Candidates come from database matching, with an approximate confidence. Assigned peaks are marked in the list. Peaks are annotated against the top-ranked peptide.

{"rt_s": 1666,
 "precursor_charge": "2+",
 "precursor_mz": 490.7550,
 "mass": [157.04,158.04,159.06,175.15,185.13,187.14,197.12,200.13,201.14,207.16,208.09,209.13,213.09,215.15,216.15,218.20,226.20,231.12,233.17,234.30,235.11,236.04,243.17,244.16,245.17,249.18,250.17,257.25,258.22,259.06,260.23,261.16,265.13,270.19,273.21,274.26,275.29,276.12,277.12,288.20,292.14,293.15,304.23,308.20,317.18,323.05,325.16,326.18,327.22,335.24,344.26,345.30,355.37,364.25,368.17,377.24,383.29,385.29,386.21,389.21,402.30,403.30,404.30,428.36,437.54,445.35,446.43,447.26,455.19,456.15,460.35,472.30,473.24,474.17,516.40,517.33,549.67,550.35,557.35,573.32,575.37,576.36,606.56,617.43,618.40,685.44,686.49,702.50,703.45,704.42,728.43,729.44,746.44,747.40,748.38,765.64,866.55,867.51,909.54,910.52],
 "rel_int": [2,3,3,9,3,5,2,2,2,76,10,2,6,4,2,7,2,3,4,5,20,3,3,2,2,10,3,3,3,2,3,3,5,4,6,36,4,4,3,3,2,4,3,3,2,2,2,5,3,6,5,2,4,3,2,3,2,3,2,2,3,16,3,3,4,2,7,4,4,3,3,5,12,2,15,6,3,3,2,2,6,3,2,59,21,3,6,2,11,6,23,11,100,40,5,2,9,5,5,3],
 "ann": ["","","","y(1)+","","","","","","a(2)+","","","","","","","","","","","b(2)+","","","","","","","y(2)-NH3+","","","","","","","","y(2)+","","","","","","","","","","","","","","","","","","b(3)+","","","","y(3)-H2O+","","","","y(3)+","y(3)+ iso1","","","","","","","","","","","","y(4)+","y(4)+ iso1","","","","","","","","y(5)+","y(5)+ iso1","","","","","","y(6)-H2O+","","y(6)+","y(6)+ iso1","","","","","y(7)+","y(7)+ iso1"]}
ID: AYETIEVR
Confidence: very high, 99%
Mods: none
Theoretical neutral mass: 979.4975 Da
Intensity explained: 58%
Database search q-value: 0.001
Measured neutral mass: 979.495 Da
Residues whose order the peaks leave open: none

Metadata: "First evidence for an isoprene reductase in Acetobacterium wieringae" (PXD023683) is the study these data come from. Conditions of this sample: organism: enrichment culture (Acetobacterium wieringae and Comamonas sp.); material: cells; medium: H2/bicarbonate minimal medium; treatment: no isoprene; time: 10 days. Digestion was done with trypsin. MS/MS on Orbitrap Fusion Lumos, fragmentation by HCD. The fragment scans are low resolution (about ±0.5 m/z).